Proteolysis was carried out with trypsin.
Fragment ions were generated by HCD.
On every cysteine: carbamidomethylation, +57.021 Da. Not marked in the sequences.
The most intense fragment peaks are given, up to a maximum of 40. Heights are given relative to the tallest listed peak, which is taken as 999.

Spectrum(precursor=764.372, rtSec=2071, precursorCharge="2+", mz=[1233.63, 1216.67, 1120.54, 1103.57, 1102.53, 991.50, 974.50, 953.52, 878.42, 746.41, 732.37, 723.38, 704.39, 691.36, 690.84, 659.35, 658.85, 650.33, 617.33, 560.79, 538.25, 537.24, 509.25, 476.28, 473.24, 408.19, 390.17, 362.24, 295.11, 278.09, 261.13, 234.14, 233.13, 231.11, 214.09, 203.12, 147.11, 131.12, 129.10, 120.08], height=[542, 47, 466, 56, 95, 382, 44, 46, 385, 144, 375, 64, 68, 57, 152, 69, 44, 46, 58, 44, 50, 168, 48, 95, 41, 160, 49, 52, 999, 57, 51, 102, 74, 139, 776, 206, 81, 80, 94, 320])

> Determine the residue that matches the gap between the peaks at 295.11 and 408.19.
gap=113.08; residue=leucine or isoleucine (L/I); residue mass=113.08

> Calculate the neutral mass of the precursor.
Subtract 1.00728 from the m/z and multiply the result by 2: 1526.729 Da.

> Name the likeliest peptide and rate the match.
FM(ox)IELDGTENKSK
Confidence: almost certain, 99%

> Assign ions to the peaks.
120.08 (imm(F)), 129.10 (y1-H2O), 147.11 (y1), 231.11 (b2-CH4SO), 233.13 (int(M(ox)I-CO)), 234.14 (y2), 261.13 (int(M(ox)I)), 295.11 (b2), 362.24 (y3), 390.17 (int(M(ox)IE)), 408.19 (b3), 476.28 (y4), 537.24 (b4), 617.33 (y11++), 690.84 (y12++), 732.37 (precursor-CH4SO++), 878.42 (y8), 991.50 (y9), 1102.53 (y10-H2O), 1120.54 (y10), 1233.63 (y11)

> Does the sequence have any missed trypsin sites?
1; cleavage was missed after K11.